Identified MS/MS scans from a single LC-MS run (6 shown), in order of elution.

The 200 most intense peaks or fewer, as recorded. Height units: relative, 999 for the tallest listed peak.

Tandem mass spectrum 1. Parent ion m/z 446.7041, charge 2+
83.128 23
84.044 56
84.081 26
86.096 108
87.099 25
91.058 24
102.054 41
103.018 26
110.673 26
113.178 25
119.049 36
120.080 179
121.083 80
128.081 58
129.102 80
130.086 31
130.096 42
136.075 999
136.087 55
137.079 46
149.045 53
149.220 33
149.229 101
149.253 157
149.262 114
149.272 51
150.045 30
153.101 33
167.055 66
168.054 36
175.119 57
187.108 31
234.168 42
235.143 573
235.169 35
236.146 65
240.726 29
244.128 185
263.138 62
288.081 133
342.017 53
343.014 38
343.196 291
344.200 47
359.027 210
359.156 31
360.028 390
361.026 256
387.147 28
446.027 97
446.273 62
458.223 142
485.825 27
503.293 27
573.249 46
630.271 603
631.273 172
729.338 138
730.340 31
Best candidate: YVGDDVD(-h2o)K, good
Mods: dehydration on D7; Precursor error: -4.2 ppm; Bonds covered: 6 of 7; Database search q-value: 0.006
Fragment matches: 244.13 (y2), 343.20 (y3), 458.22 (y4), 573.25 (y5), 630.27 (y6), 729.34 (y7), 263.14 (b2), 129.10 (y1-18), 130.09 (y1-17), 235.14 (a2), 288.08 (int GDD), 387.15 (int VGDD), 84.08 (immonium K-17), 136.08 (immonium Y), 137.08 (immonium Y+i), 236.15 (a2+i), 344.20 (y3+i), 631.27 (y6+i), 730.34 (y7+i)

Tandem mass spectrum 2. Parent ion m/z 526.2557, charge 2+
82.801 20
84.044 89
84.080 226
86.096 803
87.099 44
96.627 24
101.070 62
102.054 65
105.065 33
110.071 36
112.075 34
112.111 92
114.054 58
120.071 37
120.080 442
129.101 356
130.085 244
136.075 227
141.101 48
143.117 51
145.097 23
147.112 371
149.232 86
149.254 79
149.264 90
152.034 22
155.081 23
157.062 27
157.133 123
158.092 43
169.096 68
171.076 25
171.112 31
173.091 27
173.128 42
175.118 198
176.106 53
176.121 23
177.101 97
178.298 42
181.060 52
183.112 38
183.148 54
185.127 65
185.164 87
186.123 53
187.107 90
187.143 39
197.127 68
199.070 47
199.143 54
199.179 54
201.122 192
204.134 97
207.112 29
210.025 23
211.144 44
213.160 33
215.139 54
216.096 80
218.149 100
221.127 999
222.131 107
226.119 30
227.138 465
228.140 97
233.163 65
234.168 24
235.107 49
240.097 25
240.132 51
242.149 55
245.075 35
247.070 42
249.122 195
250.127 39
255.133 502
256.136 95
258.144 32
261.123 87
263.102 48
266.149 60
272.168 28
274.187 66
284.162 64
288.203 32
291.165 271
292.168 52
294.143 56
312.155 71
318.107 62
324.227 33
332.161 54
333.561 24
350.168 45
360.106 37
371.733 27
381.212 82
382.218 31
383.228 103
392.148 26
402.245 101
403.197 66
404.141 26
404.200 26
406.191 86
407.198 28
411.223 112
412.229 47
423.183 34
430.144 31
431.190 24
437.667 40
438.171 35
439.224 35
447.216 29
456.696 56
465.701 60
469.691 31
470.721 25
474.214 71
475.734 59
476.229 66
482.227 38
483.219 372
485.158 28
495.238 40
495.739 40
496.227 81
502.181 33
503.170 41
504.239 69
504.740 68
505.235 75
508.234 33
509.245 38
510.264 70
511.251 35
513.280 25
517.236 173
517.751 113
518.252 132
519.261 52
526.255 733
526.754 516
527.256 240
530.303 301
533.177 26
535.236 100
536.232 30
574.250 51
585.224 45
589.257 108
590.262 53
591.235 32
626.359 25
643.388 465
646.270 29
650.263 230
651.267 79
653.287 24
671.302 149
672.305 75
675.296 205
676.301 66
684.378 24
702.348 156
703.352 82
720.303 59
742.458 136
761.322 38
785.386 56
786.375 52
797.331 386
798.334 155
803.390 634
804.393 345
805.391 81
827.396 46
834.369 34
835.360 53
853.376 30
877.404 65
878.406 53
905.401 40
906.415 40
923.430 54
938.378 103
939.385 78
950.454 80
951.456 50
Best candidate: TFTIADYAK and a sodium ion in place of a proton (+21.982 Da), position not fixed by the fragments, good
Protein: S-layer protein (TIGR01564 family) (HNP90_001164, A0A7J9PGB5)
Fragment matches: 147.11 (y1), 218.15 (y2), 381.21 (y3), 589.26 (y5), 702.35 (y6), 803.39 (y7), 950.45 (y8), 475.73 (y8^2), 249.12 (b2), 350.17 (b3), 671.30 (b6), 834.37 (b7), 905.40 (b8), 129.10 (y1-18), 130.09 (y1-17), 201.12 (y2-17), 785.39 (y7-18), 786.38 (y7-17), 332.16 (b3-18), 653.29 (b6-18), 221.13 (a2), 877.40 (a8), 526.26 (precursor^2), 423.18 (int TIAD(na)), 84.08 (immonium K-17), 86.10 (immonium L/I), 120.08 (immonium F), 136.08 (immonium Y), 87.10 (immonium L/I+i), 222.13 (a2+i), 250.13 (b2+i), 382.22 (y3+i), 526.75 (precursor^2+i), 527.26 (precursor^2+2i), 590.26 (y5+i), 672.31 (b6+i), 703.35 (y6+i), 804.39 (y7+i), 805.39 (y7+2i), 878.41 (a8+i), 951.46 (y8+i)

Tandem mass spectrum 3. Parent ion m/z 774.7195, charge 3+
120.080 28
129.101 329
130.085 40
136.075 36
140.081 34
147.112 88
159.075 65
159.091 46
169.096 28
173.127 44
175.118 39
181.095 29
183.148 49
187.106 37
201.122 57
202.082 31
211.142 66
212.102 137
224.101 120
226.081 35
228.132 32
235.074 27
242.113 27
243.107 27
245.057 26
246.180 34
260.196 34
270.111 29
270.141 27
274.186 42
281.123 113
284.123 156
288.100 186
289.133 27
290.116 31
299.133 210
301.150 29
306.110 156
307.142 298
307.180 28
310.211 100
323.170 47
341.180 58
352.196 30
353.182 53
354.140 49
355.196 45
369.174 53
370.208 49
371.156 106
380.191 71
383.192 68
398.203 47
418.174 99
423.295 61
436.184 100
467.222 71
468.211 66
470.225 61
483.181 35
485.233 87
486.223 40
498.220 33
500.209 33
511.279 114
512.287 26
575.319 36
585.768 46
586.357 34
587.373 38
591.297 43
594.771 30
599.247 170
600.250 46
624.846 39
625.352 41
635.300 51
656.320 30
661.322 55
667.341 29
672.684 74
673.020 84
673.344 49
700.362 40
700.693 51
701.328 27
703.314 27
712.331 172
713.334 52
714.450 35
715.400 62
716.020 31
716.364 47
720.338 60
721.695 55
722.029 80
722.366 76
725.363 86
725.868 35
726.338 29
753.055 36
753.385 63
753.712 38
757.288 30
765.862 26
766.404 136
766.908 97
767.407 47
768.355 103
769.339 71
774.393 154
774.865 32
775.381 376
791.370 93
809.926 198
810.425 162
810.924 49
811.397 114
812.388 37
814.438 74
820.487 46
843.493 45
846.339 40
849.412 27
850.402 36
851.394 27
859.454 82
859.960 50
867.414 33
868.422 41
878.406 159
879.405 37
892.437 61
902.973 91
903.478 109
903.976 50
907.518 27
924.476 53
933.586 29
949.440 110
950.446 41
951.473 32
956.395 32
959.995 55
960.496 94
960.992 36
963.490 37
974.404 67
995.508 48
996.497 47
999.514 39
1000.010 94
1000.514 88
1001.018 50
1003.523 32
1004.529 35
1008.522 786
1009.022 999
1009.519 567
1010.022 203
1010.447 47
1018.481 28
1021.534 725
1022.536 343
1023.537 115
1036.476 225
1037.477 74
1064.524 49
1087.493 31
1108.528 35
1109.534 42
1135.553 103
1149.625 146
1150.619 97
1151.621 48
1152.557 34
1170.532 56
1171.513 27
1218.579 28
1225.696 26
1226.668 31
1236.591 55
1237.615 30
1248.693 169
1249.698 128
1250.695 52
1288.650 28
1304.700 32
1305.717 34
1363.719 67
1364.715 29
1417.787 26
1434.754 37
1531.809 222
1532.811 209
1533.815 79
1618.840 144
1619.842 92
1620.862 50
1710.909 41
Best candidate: ASM(ox)PNSVSPADVKPLVLYEC(cam)K picked at isotope +1, firm
Mods: oxidation on M3 and carbamidomethylation on C20; Bonds covered: 19 of 20; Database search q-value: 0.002
Fragment matches: 147.11 (y1), 307.14 (y2), 436.18 (y3), 599.25 (y4), 712.33 (y5), 811.40 (y6), 924.48 (y7), 1021.53 (y8), 1149.63 (y9), 575.32 (y9^2), 1248.69 (y10), 624.85 (y10^2), 1363.72 (y11), 1434.75 (y12), 1531.81 (y13), 766.40 (y13^2), 1618.84 (y14), 809.93 (y14^2), 859.45 (y15^2), 902.97 (y16^2), 960.00 (y17^2), 1008.52 (y18^2), 672.68 (y18^3), 721.70 (y19^3), 159.08 (b2), 306.11 (b3), 129.10 (y1-18), 130.09 (y1-17), 289.13 (y2-18), 290.12 (y2-17), 418.17 (y3-18), 1003.52 (y8-18), 951.47 (y17-17^2), 999.51 (y18-18^2), 1000.01 (y18-17^2), 242.11 (b3-64), 288.10 (b3-18), 726.34 (b8-64), 753.06 (precursor-64^3), 169.10 (int PA), 183.15 (int PL-28), 187.11 (int SV), 202.08 (int NS), 211.14 (int PL), 212.10 (int PN), 235.07 (int SM(ox)), 281.12 (int PNS-18), 284.12 (int PAD), 299.13 (int PNS), 301.15 (int NSV), 310.21 (int PLV), 355.20 (int VSPA), 371.16 (int SPAD), 383.19 (int PADV), 398.20 (int PNSV), 423.30 (int PLVL), 485.23 (int PNSVS), 586.36 (int PLVLY), 715.40 (int PLVLYE), 136.08 (immonium Y), 600.25 (y4+i), 625.35 (y10^2+i), 673.02 (y18^3+i), 713.33 (y5+i), 722.03 (y19^3+i), 722.37 (y19^3+2i), 753.39 (precursor-64^3+i), 766.91 (y13^2+i), 767.41 (y13^2+2i), 810.43 (y14^2+i), 810.92 (y14^2+2i), 859.96 (y15^2+i), 903.48 (y16^2+i), 903.98 (y16^2+2i), 960.50 (y17^2+i), 960.99 (y17^2+2i), 1000.51 (y18-17^2+i), 1001.02 (y18-17^2+2i), 1004.53 (y8-18+i), 1009.02 (y18^2+i), 1009.52 (y18^2+2i), 1010.02 (y18^2+3i), 1022.54 (y8+i), 1023.54 (y8+2i), 1249.70 (y10+i), 1250.70 (y10+2i), 1364.72 (y11+i), 1532.81 (y13+i), 1533.82 (y13+2i), 1619.84 (y14+i)

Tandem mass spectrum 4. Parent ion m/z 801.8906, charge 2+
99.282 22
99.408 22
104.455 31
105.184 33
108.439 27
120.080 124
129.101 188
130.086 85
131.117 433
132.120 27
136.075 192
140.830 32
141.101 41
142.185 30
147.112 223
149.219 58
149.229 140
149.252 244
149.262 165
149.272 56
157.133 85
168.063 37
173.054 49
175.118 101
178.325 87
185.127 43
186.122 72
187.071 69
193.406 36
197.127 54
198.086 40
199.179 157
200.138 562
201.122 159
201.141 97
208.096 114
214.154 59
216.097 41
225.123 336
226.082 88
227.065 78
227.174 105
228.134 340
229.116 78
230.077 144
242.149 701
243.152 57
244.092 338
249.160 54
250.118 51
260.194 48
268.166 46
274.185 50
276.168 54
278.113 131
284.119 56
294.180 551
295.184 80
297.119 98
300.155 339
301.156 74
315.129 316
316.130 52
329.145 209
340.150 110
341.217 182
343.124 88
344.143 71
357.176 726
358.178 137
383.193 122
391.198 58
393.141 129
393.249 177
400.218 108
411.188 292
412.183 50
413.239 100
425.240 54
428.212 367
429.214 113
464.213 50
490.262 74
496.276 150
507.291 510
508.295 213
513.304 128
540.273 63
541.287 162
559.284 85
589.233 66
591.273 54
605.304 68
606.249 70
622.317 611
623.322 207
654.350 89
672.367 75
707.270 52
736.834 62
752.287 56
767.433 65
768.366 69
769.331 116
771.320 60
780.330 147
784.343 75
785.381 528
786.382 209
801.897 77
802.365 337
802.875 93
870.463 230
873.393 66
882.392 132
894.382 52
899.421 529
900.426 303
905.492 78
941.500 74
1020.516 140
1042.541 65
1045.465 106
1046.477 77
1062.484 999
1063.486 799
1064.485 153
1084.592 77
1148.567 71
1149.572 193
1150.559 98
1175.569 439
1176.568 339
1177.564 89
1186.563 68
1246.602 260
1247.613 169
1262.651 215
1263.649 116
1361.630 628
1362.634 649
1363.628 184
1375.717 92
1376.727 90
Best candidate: LQDALYNYN(deam)NVFK, firm
Mods: deamidation on N9; Precursor error: -3.7 ppm; Bonds covered: 11 of 12; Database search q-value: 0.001; Protein: Abortive phage infection protein C-terminal domain-containing protein (MMP0481, Q6LZZ2)
Fragment matches: 147.11 (y1), 294.18 (y2), 393.25 (y3), 507.29 (y4), 622.32 (y5), 785.38 (y6), 899.42 (y7), 1062.48 (y8), 1175.57 (y9), 1246.60 (y10), 1361.63 (y11), 242.15 (b2), 357.18 (b3), 428.21 (b4), 129.10 (y1-18), 130.09 (y1-17), 276.17 (y2-18), 490.26 (y4-17), 882.39 (y7-17), 1045.47 (y8-17), 736.83 (y12-17^2), 225.12 (b2-17), 340.15 (b3-17), 411.19 (b4-17), 214.15 (a2), 400.22 (a4), 157.13 (int AL-28), 185.13 (int AL), 187.07 (int DA), 216.10 (int QD-28), 230.08 (int N(deam)N), 244.09 (int QD), 250.12 (int YN-28), 278.11 (int YN), 300.16 (int DAL), 315.13 (int QDA), 329.15 (int N(deam)NV), 391.20 (int LYN), 393.14 (int NYN(deam)), 120.08 (immonium F), 136.08 (immonium Y), 243.15 (b2+i), 295.18 (y2+i), 301.16 (int DAL+i), 316.13 (int QDA+i), 358.18 (b3+i), 429.21 (b4+i), 508.30 (y4+i), 623.32 (y5+i), 786.38 (y6+i), 900.43 (y7+i), 1046.48 (y8-17+i), 1063.49 (y8+i), 1064.49 (y8+2i), 1176.57 (y9+i), 1177.56 (y9+2i), 1247.61 (y10+i), 1362.63 (y11+i), 1363.63 (y11+2i)

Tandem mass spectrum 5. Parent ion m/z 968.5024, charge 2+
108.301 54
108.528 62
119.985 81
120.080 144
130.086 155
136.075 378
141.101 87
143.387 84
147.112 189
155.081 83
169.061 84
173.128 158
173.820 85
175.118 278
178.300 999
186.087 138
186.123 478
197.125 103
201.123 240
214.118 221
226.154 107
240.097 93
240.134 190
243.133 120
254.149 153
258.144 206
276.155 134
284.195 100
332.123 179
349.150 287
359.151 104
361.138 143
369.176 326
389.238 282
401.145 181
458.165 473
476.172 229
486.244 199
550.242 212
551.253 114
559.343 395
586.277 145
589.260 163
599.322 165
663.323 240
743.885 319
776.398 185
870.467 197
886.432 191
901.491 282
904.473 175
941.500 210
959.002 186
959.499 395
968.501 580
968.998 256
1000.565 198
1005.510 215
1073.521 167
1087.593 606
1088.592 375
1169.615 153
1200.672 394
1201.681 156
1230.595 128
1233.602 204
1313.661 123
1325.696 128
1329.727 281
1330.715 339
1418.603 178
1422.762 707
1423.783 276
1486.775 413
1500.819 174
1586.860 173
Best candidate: QGYSGLEISVDNIGIIEK picked at isotope +1, firm
Mods: none; Bonds covered: 11 of 17; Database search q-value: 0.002
Fragment matches: 147.11 (y1), 276.16 (y2), 389.24 (y3), 559.34 (y5), 901.49 (y8), 1000.57 (y9), 1087.59 (y10), 1200.67 (y11), 1329.73 (y12), 1586.86 (y15), 186.09 (b2), 349.15 (b3), 130.09 (y1-17), 258.14 (y2-18), 169.06 (b2-17), 332.12 (b3-17), 476.17 (b5-17), 589.26 (b6-17), 959.00 (precursor-18^2), 959.50 (precursor-17^2), 284.20 (int IGI), 136.08 (immonium Y), 1088.59 (y10+i), 1201.68 (y11+i)

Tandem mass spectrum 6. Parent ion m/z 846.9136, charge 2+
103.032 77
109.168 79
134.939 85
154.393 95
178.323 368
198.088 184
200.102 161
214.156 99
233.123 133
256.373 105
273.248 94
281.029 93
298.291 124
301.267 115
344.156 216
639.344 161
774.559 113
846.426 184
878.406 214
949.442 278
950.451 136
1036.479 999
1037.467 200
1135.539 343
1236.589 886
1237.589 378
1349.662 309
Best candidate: GSAQITVSASAESDEIK, good
Mods: none; Precursor error: -5.2 ppm; Bonds covered: 6 of 16; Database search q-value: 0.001; Protein: S-layer protein (TIGR01564 family) (HNP95_001209, A0A7J9PWD1); Cleavage: one end was not made by the enzyme
Fragment matches: 878.41 (y8), 949.44 (y9), 1036.48 (y10), 1135.54 (y11), 1236.59 (y12), 1349.66 (y13), 344.16 (b4), 198.09 (b3-18), 639.34 (b7-18), 200.10 (int AQ), 950.45 (y9+i), 1237.59 (y12+i)

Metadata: Organism of origin: Methanococcus maripaludis. Recorded for this sample: material: Strep-Tactin affinity-purified protein complexes. Protease for the digest: trypsin. The data come from Orbitrap Fusion Lumos.